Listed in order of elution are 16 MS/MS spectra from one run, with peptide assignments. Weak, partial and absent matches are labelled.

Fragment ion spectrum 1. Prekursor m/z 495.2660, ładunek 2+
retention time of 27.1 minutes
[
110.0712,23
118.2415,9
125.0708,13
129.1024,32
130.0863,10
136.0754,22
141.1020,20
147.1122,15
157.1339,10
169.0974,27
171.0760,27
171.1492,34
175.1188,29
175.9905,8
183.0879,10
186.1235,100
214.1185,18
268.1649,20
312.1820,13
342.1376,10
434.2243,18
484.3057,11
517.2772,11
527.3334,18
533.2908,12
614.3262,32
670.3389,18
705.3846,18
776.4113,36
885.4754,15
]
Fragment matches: 129.1024 y1-18, 130.0863 y1-17, 147.1122 y1, 186.1235 a2, 214.1185 b2, 434.2243 y4, 533.2908 y5, 705.3846 y7, 776.4113 y8
Candidate: NVATAVTGEK, 90%
Molecular formula: C41H72N12O16 | Theoretical neutral mass: 988.5189 Da | Precursor mass error: -1.5 ppm | Share of listed intensity explained: 41% | Protein's organism: Cupriavidus metallidurans

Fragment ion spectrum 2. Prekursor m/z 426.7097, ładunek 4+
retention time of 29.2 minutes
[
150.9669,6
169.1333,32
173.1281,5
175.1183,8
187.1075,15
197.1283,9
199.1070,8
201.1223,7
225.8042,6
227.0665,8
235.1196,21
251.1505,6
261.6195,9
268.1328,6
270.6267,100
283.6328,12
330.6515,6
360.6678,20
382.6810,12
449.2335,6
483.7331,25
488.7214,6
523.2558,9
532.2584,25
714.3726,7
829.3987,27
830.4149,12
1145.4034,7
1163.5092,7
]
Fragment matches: none made
Candidate: no peptide assigned

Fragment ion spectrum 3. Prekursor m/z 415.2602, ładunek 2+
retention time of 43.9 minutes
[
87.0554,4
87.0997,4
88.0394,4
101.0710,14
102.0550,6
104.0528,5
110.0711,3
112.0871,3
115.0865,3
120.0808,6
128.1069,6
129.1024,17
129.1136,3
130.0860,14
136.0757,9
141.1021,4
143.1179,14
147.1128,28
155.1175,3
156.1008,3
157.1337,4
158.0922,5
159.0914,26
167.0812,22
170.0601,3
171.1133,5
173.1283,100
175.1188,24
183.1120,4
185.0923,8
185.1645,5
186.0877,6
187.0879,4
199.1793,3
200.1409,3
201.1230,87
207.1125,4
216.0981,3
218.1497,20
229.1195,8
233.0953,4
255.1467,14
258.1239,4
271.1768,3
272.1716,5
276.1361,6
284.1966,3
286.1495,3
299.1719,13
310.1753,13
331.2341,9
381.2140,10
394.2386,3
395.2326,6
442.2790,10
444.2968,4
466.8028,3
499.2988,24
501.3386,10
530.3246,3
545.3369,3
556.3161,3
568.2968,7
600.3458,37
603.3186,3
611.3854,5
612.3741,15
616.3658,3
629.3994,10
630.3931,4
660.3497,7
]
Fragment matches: 101.0710 Imm-Q, 129.1024 y1-18, 130.0860 y1-17, 143.1179 int GI-28, 147.1128 y1, 158.0922 int QG-28, 171.1133 int GI, 173.1283 a2, 183.1120 b2-18, 186.0877 int QG, 200.1409 y2-18, 201.1230 b2, 218.1497 y2, 284.1966 int GII, 299.1719 int IQG, 331.2341 y3, 501.3386 y5, 612.3741 b6, 629.3994 y6
Candidate: SIQGIIAK, 80%

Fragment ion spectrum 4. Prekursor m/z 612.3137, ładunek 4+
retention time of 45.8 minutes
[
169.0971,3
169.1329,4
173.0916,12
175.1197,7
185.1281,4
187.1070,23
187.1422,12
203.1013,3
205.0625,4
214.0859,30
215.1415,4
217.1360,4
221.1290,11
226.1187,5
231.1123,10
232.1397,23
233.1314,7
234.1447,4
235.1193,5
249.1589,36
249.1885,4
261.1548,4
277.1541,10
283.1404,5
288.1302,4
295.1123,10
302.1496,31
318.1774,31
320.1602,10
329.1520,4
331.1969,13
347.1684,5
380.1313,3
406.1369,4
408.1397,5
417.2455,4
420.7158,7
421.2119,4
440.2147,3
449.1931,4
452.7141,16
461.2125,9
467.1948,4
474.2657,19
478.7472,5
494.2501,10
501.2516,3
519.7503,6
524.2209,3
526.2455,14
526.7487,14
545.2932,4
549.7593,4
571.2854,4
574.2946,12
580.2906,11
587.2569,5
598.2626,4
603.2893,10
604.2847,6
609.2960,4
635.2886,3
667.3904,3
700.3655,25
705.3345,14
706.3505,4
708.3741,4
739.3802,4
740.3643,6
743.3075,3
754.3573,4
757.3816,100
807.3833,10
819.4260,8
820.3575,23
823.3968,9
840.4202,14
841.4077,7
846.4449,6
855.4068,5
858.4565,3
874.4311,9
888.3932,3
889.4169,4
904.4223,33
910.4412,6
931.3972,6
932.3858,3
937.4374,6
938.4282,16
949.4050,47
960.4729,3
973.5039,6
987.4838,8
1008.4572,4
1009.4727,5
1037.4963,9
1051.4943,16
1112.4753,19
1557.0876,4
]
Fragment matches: none made
Candidate: unassigned
Some peaks fit a peptide that may have been co-isolated: ATFM(+15.99)GPEGVGNK [z=2] - 173.0916 b2, 261.1548 y2, 318.1774 y3, 320.1602 b3, 417.2455 y4, 467.1948 b4, 474.2657 y5, 524.2209 b5, 700.3655 y7, 757.3816 y8, 904.4223 y9, 1051.4943 y10

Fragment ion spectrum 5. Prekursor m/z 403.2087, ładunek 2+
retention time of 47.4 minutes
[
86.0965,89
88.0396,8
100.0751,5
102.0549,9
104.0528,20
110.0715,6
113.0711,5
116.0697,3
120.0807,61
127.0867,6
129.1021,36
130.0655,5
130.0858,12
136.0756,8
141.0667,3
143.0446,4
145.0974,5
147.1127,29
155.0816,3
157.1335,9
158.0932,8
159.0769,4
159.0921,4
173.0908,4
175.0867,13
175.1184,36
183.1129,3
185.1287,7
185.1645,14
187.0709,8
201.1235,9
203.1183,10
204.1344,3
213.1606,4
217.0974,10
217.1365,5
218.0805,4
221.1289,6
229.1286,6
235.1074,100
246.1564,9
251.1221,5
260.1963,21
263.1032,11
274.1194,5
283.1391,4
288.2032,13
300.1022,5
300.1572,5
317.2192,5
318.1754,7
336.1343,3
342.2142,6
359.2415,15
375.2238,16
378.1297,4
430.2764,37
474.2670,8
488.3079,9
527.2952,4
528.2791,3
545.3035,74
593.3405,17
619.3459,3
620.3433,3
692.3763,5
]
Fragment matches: 86.0965 Imm-L/I, 88.0396 Imm-D, 102.0549 a1, 104.0528 Imm-M, 129.1021 y1-18, 130.0858 y1-17, 147.1127 y1, 159.0769 a2, 187.0709 b2, 260.1963 y2, 300.1022 b3-18, 375.2238 y3, 488.3079 y4, 619.3459 y5
Candidate: EGMIDLK, 85%
Molecular formula: C34H60N8O12S | Theoretical neutral mass: 804.4051 Da | Precursor mass error: -2.8 ppm | Share of listed intensity explained: 30% | Protein's organism: Cupriavidus metallidurans

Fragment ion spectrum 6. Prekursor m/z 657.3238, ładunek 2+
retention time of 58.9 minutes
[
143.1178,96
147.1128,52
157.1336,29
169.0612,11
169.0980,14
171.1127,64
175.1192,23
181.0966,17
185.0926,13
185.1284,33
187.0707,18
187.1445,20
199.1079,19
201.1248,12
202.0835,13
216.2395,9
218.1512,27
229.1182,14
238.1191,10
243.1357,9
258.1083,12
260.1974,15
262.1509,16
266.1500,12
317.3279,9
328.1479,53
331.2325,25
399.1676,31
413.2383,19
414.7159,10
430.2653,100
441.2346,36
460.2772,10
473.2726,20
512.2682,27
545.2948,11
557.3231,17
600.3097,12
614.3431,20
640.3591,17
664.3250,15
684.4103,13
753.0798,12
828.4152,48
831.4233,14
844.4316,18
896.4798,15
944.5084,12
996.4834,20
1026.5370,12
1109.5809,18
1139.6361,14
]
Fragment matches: 143.1178 a2, 147.1128 y1, 171.1127 b2, 399.1676 int PWD, 413.2383 y4-17, 414.7159 y7^2, 430.2653 y4, 545.2948 y5, 996.4834 y9-18
Candidate: AVEGEPWDPSVK, 80%

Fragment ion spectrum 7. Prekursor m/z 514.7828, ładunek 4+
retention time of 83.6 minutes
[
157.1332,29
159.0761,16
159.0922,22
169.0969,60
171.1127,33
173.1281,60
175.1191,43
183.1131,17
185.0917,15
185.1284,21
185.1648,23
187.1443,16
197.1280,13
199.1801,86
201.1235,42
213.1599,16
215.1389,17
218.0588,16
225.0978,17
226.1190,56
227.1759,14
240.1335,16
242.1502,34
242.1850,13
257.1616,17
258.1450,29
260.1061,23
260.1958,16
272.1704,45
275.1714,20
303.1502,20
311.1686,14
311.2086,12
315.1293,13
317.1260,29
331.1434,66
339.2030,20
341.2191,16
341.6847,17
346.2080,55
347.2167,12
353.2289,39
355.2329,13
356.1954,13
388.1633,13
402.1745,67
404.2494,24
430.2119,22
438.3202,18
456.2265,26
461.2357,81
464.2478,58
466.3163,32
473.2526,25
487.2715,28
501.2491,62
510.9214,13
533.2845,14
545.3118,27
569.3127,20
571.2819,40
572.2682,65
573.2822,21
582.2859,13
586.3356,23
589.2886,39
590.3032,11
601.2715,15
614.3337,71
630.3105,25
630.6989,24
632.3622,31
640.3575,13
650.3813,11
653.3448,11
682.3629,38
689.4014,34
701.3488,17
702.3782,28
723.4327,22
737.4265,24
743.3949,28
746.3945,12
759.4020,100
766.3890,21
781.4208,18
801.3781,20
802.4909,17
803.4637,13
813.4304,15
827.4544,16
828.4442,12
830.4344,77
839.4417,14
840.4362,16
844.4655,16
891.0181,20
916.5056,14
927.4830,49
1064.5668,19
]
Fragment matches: 159.0922 Imm-W, 175.1191 y1, 199.1801 a2, 227.1759 b2, 341.6847 y6^2, 510.9214 y15^3, 545.3118 y5, 682.3629 y6, 781.4208 y7, 840.4362 b17-18^2, 1064.5668 y9
Candidate: LIVISHGSGGAPWVHADLAR, 70%
Further peaks fit a co-eluting peptide: RPVILTGDRPTGPLHLGHFVGSLK [z=5] - 260.1958 y2, 353.2289 b3, 404.2494 y4, 466.3163 b4, 844.4655 y8

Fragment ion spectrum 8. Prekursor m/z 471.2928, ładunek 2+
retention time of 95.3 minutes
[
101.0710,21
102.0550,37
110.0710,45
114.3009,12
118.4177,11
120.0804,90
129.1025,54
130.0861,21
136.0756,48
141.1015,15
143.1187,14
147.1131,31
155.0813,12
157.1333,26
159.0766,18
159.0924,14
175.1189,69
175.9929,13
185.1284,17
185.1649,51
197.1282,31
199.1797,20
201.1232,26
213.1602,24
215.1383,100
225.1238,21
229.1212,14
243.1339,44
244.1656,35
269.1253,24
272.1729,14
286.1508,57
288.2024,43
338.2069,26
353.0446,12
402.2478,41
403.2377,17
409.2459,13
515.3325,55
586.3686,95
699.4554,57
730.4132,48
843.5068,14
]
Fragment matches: none made
Candidate: no peptide assigned

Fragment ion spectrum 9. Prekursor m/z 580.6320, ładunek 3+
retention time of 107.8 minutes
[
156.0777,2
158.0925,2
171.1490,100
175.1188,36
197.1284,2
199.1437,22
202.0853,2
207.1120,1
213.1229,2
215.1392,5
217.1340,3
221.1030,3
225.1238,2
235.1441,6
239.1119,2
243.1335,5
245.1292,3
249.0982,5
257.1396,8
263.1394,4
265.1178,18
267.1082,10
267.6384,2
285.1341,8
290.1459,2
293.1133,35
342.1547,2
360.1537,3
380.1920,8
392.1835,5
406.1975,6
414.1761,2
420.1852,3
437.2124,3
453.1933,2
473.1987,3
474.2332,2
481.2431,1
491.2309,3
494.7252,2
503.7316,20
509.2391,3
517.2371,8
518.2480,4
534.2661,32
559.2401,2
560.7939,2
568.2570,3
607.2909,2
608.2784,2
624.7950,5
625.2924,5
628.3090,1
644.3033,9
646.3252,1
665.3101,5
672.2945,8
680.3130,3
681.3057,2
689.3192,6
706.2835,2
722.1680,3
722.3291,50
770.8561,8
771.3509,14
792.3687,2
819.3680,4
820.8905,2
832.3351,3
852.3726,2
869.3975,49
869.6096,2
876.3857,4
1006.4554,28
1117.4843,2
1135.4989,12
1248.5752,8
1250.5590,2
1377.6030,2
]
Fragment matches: none made
Candidate: no reliable match
Some peaks fit a peptide that may have been co-isolated: VVYELEHFGMPFDR [z=3] - 175.1188 y1, 199.1437 b2, 290.1459 y2, 437.2124 y3, 534.2661 y4, 665.3101 y5, 722.3291 y6, 869.3975 y7, 1006.4554 y8, 1135.4989 y9, 1248.5752 y10

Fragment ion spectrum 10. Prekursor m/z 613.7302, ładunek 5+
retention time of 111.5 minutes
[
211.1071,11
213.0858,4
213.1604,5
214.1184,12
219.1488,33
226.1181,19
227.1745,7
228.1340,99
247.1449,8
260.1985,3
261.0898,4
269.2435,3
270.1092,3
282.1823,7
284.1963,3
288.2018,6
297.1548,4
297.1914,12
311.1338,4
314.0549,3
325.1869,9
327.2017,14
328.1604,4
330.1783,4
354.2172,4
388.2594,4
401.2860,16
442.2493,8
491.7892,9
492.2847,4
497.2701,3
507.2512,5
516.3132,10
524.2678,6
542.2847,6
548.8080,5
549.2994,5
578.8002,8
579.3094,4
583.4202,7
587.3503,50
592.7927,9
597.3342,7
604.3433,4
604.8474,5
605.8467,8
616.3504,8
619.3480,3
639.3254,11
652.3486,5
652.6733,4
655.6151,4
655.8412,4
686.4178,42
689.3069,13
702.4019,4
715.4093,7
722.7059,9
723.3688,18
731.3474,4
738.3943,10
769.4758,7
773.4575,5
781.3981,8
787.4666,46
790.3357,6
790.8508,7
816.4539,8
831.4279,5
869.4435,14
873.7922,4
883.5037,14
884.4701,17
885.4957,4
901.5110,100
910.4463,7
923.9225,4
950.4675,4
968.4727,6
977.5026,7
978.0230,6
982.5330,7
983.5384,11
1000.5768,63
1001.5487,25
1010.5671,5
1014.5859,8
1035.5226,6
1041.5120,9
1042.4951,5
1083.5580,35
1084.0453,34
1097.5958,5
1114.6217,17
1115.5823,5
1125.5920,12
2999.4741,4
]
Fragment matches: 219.1488 a2, 247.1449 b2, 330.1783 b3-18, 597.3342 b12-17^2, 605.8467 b12^2, 639.3254 y5, 722.7059 y19^3, 738.3943 y6, 816.4539 b16-18^2, 869.4435 y7, 977.5026 y17^2, 982.5330 y8, 1083.5580 y19^2
Candidate: FVTVKPGAVPDVEGRPQAPHIMVSVFMR, 80%
Further peaks fit a co-eluting peptide: LNVNTVADLLR [z=2] - 228.1340 b2, 288.2018 y2, 327.2017 b3, 401.2860 y3, 516.3132 y4, 587.3503 y5, 686.4178 y6, 787.4666 y7, 901.5110 y8, 1000.5768 y9, 1114.6217 y10

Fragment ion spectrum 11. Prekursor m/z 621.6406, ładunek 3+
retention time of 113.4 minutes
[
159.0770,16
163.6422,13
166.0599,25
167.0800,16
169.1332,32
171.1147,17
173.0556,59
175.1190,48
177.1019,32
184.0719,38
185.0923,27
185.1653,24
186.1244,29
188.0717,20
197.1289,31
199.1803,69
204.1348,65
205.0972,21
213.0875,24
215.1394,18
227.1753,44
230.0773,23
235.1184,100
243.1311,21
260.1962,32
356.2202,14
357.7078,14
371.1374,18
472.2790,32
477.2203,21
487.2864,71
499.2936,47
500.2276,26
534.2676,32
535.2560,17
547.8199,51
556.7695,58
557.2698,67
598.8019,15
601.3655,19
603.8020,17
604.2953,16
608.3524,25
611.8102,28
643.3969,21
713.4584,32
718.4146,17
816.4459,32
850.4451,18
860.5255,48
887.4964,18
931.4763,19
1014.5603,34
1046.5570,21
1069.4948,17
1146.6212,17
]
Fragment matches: none made
Candidate: not identified

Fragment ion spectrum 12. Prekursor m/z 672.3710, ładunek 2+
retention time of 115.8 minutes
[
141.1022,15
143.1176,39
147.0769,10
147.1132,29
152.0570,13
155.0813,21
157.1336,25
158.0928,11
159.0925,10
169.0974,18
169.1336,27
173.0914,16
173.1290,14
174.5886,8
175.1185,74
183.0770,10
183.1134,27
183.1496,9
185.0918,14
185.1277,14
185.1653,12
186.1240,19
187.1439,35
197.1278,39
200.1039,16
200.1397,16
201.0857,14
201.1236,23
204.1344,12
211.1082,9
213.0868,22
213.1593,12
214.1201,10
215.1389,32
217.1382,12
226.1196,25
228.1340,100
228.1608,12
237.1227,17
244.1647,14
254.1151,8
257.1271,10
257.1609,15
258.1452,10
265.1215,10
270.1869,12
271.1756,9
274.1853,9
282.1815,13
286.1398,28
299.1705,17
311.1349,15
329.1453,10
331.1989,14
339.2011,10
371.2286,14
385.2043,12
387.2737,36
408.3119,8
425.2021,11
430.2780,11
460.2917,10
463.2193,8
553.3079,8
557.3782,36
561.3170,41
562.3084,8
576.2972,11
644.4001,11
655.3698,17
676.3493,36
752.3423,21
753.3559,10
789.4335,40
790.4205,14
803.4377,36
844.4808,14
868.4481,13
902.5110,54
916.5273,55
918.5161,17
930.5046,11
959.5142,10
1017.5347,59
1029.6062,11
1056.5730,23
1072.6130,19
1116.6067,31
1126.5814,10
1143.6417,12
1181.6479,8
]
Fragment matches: 158.0928 y1-17, 175.1185 y1, 200.1397 a2, 211.1082 b2-17, 228.1340 b2, 257.1609 y2-17, 274.1853 y2, 329.1453 int NVD, 425.2021 b4-17, 430.2780 y4, 561.3170 y5, 676.3493 y6, 789.4335 y7, 902.5110 y8, 1017.5347 y9, 1116.6067 y10
Candidate: LNVDLIDMGVVR, 99%
Molecular formula: C58H102N16O18S | Theoretical neutral mass: 1342.7279 Da | Precursor mass error: -0.3 ppm | Share of listed intensity explained: 29% | Protein's organism: Cupriavidus metallidurans

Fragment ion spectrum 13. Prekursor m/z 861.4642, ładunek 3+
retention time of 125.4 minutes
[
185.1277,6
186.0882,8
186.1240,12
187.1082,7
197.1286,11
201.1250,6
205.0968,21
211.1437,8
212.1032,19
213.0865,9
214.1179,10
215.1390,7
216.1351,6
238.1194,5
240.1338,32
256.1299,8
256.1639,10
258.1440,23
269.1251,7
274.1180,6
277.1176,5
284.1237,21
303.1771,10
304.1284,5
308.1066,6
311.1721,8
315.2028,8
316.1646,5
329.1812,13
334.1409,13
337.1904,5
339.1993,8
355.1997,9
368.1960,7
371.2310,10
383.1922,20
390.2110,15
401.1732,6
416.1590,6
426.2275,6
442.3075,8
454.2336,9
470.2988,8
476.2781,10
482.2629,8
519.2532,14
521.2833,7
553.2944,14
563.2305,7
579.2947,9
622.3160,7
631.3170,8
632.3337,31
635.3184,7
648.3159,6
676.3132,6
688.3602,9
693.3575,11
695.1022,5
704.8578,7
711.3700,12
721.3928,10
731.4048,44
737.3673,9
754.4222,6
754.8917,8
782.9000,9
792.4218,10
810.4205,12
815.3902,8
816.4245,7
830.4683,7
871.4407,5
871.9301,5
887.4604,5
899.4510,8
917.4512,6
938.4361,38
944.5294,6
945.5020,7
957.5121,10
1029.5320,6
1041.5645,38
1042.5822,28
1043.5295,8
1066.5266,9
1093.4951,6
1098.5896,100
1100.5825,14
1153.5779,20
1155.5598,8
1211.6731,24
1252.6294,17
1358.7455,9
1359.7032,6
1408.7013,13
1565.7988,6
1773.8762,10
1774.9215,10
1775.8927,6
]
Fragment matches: none made
Candidate: no reliable match

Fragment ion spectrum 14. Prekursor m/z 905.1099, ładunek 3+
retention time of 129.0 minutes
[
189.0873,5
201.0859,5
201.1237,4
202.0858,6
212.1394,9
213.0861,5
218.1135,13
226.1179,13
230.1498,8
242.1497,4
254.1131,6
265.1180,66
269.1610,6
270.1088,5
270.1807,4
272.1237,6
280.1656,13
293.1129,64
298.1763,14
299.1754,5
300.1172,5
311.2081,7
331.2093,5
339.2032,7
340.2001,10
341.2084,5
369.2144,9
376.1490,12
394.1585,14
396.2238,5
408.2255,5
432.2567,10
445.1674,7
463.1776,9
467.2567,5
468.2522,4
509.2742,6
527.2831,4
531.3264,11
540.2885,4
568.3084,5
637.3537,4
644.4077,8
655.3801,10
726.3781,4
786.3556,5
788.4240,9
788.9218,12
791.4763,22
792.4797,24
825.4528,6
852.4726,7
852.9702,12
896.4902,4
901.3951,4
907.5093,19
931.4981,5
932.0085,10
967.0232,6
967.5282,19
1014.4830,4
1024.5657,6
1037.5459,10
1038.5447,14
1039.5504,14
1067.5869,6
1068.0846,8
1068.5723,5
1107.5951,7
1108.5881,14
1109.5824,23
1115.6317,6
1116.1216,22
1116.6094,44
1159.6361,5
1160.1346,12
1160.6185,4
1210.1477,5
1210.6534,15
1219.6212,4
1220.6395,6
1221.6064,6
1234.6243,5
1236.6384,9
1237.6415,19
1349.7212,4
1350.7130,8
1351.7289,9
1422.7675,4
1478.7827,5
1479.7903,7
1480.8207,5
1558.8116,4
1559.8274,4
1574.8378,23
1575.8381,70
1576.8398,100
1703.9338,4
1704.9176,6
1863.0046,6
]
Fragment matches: 201.0859 y2-17, 218.1135 y2, 254.1131 b3-18, 272.1237 b3, 786.3556 b9, 901.3951 b10, 1014.4830 b11
Candidate: AAEEGGSALDLSEADALAPAVQTASAVAQ, 45%
Further peaks fit a co-eluting peptide: YETSPSIAGTKPGAIQAMDFLVTGVR [z=3] - 293.1129 b2, 331.2093 y3, 394.1585 b3, 432.2567 y4, 531.3264 y5, 644.4077 y6, 791.4763 y7, 1037.5459 y9, 1108.5881 y10, 1236.6384 y11, 1349.7212 y12, 1574.8378 y15

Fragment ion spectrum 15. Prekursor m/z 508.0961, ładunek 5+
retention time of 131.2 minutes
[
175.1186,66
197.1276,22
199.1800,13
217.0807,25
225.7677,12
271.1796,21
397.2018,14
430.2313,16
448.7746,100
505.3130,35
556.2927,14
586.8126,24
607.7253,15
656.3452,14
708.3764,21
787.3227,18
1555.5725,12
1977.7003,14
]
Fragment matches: 175.1186 y1, 197.1276 int VP, 199.1800 a2, 271.1796 y4^2, 448.7746 y8^2, 505.3130 y9^2, 586.8126 b11^2
Candidate: LLHFALDHAPGIELLAANVPIRR, 60%

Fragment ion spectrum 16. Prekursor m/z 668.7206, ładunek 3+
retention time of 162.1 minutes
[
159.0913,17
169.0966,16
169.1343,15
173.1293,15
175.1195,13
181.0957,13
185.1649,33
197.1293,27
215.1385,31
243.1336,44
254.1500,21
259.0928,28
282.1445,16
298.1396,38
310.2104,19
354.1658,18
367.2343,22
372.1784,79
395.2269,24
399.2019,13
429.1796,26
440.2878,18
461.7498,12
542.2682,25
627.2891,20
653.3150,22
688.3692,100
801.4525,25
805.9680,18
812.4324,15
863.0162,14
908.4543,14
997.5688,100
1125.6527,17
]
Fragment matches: none made
Candidate: not identified

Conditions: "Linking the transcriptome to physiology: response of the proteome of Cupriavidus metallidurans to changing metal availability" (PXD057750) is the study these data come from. In terms of species, the sample is from Cupriavidus metallidurans CH34. Conditions of this sample: medium: Tris-buffered mineral salt medium with sodium gluconate. Enzymatic digestion was performed using trypsin. Acquisition details: instrument Orbitrap Exploris 480, fragmentation HCD.